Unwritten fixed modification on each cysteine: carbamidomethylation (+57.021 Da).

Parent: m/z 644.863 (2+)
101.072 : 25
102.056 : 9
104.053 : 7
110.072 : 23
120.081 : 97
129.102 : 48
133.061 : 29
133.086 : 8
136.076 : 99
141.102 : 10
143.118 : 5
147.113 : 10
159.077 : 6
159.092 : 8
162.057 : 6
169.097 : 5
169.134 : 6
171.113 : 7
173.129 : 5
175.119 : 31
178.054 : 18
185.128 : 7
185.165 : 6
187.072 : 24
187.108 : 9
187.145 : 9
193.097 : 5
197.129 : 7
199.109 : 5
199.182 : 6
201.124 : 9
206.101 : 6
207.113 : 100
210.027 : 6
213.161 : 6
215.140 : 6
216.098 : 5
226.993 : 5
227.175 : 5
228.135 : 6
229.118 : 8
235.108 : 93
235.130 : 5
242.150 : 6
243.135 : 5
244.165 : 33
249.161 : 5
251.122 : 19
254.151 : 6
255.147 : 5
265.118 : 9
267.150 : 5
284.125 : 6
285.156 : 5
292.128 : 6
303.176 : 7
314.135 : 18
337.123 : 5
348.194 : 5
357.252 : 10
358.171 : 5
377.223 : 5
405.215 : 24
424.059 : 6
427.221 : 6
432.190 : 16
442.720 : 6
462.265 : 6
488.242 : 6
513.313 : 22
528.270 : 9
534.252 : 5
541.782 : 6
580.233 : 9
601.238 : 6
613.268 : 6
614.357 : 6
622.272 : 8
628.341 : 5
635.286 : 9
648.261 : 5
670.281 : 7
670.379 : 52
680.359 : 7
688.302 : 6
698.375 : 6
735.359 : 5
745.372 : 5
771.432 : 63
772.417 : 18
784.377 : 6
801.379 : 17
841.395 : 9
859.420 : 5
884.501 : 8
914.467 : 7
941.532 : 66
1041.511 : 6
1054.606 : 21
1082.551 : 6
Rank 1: AYLGITPSELPK
Confidence in the match: 99%
Calculated mass: 1287.7075 Da; Explained intensity: 50%; Protein match: Alpha-mannosidase (RchiOBHm_Chr2g0176491, A0A2P6S6R7); Position in protein: 545-556; Neutral mass: 1287.711 Da; Order not shown by the fragments: A1-Y2, P7-E9
Peak labels:
| m/z | ion |
|---|---|
| 147.113 | y1 |
| 244.165 | y2 |
| 357.252 | y3 |
| 670.379 | y6 |
| 771.432 | y7 |
| 884.501 | y8 |
| 941.532 | y9 |
| 1054.606 | y10 |
| 235.108 | b2 |
| 348.194 | b3 |
| 405.215 | b4 |
| 129.102 | y1-H2O |
| 462.265 | y9-H2O 2+ |
| 914.467 | b9-H2O |
| 207.113 | a2 |
| 143.118 | int LG-CO |
| 171.113 | int LG |
| 187.145 | int IT-CO |
| 197.129 | int IT-H2O |
| 199.109 | int TP |
| 215.140 | int IT |
| 243.135 | int EL |
| 314.135 | int PSE |
| 427.221 | int PSEL |
| 102.056 | imm(E) |
| 136.076 | imm(Y) |

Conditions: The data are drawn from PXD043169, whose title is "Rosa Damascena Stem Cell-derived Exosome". The sample was sourced from Rosa x damascena. Proteins lysed in SDS buffer by boiling, quantified by BCA, 20 µg separated by 12% SDS-PAGE, gel sliced into molecular-weight fractions, reduced, alkylated, in-gel trypsin digested, peptides extracted; LC-MS/MS on Q Exactive. Conditions of this sample: material: stem cell-derived exosome; extract: SDS-PAGE in-gel tryptic digest. Digested with trypsin. What were the spectra measured on? Q Exactive.